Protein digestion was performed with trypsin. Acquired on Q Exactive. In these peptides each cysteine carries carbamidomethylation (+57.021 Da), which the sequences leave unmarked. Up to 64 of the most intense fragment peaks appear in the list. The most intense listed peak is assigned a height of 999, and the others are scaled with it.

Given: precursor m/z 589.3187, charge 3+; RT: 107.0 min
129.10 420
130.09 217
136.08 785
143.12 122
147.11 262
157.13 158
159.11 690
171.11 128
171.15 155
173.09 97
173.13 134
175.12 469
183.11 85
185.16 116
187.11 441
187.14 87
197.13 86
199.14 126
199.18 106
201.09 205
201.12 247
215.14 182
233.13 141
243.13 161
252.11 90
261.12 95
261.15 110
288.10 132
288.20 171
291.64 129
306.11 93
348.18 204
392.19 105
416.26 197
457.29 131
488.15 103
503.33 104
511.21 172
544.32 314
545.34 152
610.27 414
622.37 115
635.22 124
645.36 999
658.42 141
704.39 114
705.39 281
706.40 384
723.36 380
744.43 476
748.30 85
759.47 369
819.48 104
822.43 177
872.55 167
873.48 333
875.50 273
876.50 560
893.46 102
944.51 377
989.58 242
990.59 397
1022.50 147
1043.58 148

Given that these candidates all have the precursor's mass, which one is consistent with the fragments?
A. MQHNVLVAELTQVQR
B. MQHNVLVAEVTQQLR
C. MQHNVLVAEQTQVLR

Choice B (MQHNVLVAEVTQQLR). b and y ions matched: 11 for A, 15 for B and 12 for C.

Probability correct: 0.99
Matched peaks:
645.36 → y5
744.43 → y6
175.12 → y1
610.27 → b5
723.36 → b6
944.51 → y8
873.48 → y7
544.32 → y4
416.26 → y3
822.43 → b7
511.21 → b4
288.20 → y2
1043.58 → y9
1022.50 → b9
893.46 → b8